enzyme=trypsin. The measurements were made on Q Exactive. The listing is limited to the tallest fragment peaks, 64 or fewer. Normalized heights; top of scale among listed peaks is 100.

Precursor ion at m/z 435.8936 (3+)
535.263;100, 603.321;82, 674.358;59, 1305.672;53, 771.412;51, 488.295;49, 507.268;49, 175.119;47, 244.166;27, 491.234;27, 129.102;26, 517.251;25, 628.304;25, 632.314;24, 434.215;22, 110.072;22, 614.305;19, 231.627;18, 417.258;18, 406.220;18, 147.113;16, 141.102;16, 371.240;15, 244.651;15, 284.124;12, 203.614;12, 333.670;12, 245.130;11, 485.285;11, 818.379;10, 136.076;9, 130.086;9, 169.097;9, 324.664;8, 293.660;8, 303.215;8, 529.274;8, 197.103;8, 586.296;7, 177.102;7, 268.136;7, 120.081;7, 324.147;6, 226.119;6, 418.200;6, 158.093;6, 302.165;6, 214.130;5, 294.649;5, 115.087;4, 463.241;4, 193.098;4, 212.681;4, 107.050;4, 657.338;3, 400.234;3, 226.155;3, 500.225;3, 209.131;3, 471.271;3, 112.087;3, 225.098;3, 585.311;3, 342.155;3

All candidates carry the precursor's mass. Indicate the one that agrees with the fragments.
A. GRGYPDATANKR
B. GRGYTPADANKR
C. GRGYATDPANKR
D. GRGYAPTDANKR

Answer: B
Matched b and y ion counts: 9 for A, 16 for B, 9 for C and 11 for D.

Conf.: very strong
Fragment assignments:
ion	m/z
y1	175.119
y2	303.215
y3	417.258
y3^2	209.131
y4	488.295
y4^2	244.651
y5	603.321
y5^2	302.165
y6	674.358
y7	771.412
b2	214.130
b4	434.215
b5	535.263
b5^2	268.136
b6	632.314
b8	818.379
y1-NH3	158.093
y3-NH3	400.234
y4-NH3	471.271
y5-H2O	585.311
y5-NH3	586.296
y6-NH3	657.338
b2-NH3	197.103
b5-H2O	517.251
b6-H2O	614.305
a4	406.220
a5	507.268
precursor	1305.672
internal PA-CO	141.102
internal PA	169.097
internal PAD	284.124
imm(R-NH3)	112.087
imm(Y)	136.076